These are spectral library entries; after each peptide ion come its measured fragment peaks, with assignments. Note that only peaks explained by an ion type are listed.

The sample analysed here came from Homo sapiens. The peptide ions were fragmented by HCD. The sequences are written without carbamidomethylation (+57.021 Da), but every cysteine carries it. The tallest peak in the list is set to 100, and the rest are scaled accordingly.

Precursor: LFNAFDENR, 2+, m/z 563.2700
120.081 / 56 (imm(F))
158.092 / 4 (y1-NH3)
175.119 / 13 (y1)
186.087 / 2 (int. NA)
233.164 / 70 (a2)
261.158 / 16 (b2)
262.117 / 9 (int. FN)
289.161 / 14 (y2)
333.154 / 7 (int. FNA)
375.201 / 11 (b3)
400.188 / 2 (y3-H2O)
418.200 / 19 (y3)
446.243 / 3 (b4)
533.231 / 24 (y4)
680.299 / 45 (y5)
751.333 / 38 (y6)
848.350 / 24 (y7-NH3)
865.377 / 100 (y7)
995.420 / 3 (y8-NH3)
1012.448 / 14 (y8)
Certainty: 99%

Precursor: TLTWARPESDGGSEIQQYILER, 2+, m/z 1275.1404
112.087 / 6 (imm(R-NH3))
136.076 / 8 (imm(Y))
159.092 / 10 (imm(W))
175.120 / 68 (y1)
187.145 / 9 (a2)
215.140 / 14 (b2)
258.124 / 5 (int. WA)
288.136 / 13 (int. TW)
292.131 / 5 (int. QY)
304.164 / 7 (y2)
316.189 / 12 (b3)
359.174 / 8 (int. TWA)
400.221 / 14 (y3-NH3)
417.247 / 13 (y3)
484.258 / 9 (b4-H2O)
530.331 / 8 (y4)
573.302 / 6 (b5)
729.408 / 51 (b6)
744.348 / 6 (b14++)
821.454 / 6 (y6)
910.946 / 5 (y16++)
927.510 / 6 (a8)
949.509 / 10 (y7)
955.506 / 26 (b8)
1062.601 / 21 (y8)
1157.563 / 100 (b10)
1168.074 / 5 (y20++)
1266.136 / 29 (parent-H2O++)
1392.718 / 91 (y12)
1487.682 / 19 (b14)
1594.782 / 12 (y14)
1820.876 / 21 (y16)
1821.872 / 27 (y16 isotope)
Certainty: 99%

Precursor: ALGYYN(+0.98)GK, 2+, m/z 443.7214
129.103 / 10 (y1-H2O)
130.087 / 4 (y1-NH3)
136.076 / 18 (imm(Y))
147.114 / 5 (y1)
157.134 / 89 (a2)
185.129 / 22 (b2)
186.125 / 4 (y2-H2O)
193.098 / 10 (int. GY-CO)
204.135 / 31 (y2)
221.092 / 6 (int. GY)
242.151 / 4 (b3)
301.151 / 3 (y3-H2O)
319.162 / 23 (y3)
336.122 / 3 (int. YN(+0.98)G)
384.155 / 3 (int. GYY)
464.216 / 5 (y4-H2O)
482.226 / 26 (y4)
499.183 / 3 (int. GYYN(+0.98))
645.290 / 10 (y5)
702.311 / 100 (y6)
815.399 / 5 (y7)
Certainty: 99%

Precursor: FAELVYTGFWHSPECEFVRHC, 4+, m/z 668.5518
102.055 / 8 (imm(E))
110.072 / 11 (imm(H))
120.081 / 100 (imm(F))
133.043 / 4 (imm(C(cam)))
136.076 / 42 (imm(Y))
159.092 / 7 (imm(W))
173.092 / 4 (int. AE-CO)
179.049 / 5 (y1)
185.165 / 11 (int. LV-CO)
191.118 / 41 (a2)
201.087 / 13 (int. AE)
213.160 / 5 (int. LV)
215.139 / 16 (int. EL-CO)
219.113 / 35 (b2)
225.098 / 4 (int. HS)
235.144 / 12 (int. VY-CO)
237.123 / 6 (int. YT-CO)
243.134 / 17 (int. EL)
263.139 / 5 (int. VY)
265.118 / 5 (int. YT)
314.171 / 10 (int. AEL)
316.107 / 4 (y2)
324.147 / 4 (int. WH)
348.156 / 20 (b3)
461.240 / 5 (b4)
472.209 / 6 (y3)
571.275 / 6 (y4)
617.259 / 7 (y9++)
660.774 / 6 (y10++)
704.634 / 8 (y16+++)
718.344 / 5 (y5)
720.295 / 5 (y11-H2O++)
729.303 / 8 (y11++)
822.350 / 6 (y12++)
847.393 / 4 (y6)
924.390 / 15 (y14++)
974.915 / 19 (y15++)
1047.441 / 4 (y16-H2O++)
1056.449 / 18 (y16++)
1105.979 / 7 (y17++)
1233.513 / 15 (y9)
1320.548 / 11 (y10)
Certainty: 99%